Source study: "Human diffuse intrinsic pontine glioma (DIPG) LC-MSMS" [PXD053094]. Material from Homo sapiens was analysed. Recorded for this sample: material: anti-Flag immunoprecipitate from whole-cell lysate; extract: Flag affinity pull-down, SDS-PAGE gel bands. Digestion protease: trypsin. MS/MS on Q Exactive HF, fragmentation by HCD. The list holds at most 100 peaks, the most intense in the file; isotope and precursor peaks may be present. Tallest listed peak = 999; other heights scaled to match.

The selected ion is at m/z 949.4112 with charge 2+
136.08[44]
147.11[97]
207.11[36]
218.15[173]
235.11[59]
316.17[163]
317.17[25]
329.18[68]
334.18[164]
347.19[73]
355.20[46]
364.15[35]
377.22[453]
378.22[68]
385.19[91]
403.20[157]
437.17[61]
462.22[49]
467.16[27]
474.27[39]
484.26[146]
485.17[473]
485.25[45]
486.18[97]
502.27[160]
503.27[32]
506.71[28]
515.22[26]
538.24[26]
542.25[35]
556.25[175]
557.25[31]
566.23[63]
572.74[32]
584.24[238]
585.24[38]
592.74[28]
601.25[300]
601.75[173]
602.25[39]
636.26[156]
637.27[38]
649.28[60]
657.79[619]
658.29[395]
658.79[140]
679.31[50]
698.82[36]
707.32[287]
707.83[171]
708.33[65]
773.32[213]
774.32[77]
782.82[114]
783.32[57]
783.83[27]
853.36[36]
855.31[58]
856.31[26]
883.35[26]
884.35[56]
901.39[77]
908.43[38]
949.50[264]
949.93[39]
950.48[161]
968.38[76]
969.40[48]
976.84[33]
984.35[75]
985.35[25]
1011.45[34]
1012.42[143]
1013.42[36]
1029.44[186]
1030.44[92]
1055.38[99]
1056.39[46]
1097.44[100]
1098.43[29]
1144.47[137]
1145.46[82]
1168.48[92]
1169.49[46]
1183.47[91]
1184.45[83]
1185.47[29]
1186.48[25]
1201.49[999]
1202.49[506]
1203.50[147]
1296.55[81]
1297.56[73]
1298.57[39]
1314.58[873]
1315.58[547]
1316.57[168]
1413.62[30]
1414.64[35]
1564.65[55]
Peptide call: FSVC[Trioxidation]VLGDQQHC[Propionamide]DEAK [90%]
Modified residues: trioxidation on C4 and propionamide on C12
Precursor error: +5.1 ppm
Bond coverage: 14 of 15
Measured neutral mass: 1896.808 Da
Explained peaks: y_1 = 147.11; a_2 = 207.11; y_2 = 218.15; b_2 = 235.11; b_3-H2O = 316.17; b_3-H2O iso1 = 317.17; y_3-H2O = 329.18; b_3 = 334.18; y_3 = 347.19; int(C[Trioxidation]VL) = 364.15; int(SVC[Trioxidation]V) = 437.17; y_4 = 462.22; b_4-H2O = 467.16; b_4 = 485.17; b_4 iso1 = 486.18; y_8-NH3++ = 506.71; y_8++ = 515.22; a_5 = 556.25; a_5 iso1 = 557.25; b_5-H2O = 566.23; y_9++ = 572.74; b_5 = 584.24; b_5 iso1 = 585.24; y_10-NH3++ = 592.74; y_10++ = 601.25; y_10++ iso1 = 601.75; y_10++ iso2 = 602.25; y_5 = 636.26; y_5 iso1 = 637.27; y_11-NH3++ = 649.28; y_11++ = 657.79; y_11++ iso1 = 658.29; y_11++ iso2 = 658.79; b_6-H2O = 679.31; y_12-NH3++ = 698.82; y_12++ = 707.32; y_12++ iso1 = 707.83; y_12++ iso2 = 708.33; y_6 = 773.32; y_6 iso1 = 774.32; y_13++ = 782.82; y_13++ iso1 = 783.32; y_7-NH3 = 884.35; y_7 = 901.39; y_8-H2O = 1011.45; y_8-NH3 = 1012.42; y_8-NH3 iso1 = 1013.42; y_8 = 1029.44; y_8 iso1 = 1030.44; y_9 = 1144.47; y_10-H2O = 1183.47; y_10-NH3 = 1184.45; y_10 = 1201.49; y_10 iso1 = 1202.49; y_10 iso2 = 1203.50; y_11-H2O = 1296.55; y_11-H2O iso1 = 1297.56; y_11-H2O iso2 = 1298.57; y_11 = 1314.58; y_11 iso1 = 1315.58; y_11 iso2 = 1316.57; y_13 = 1564.65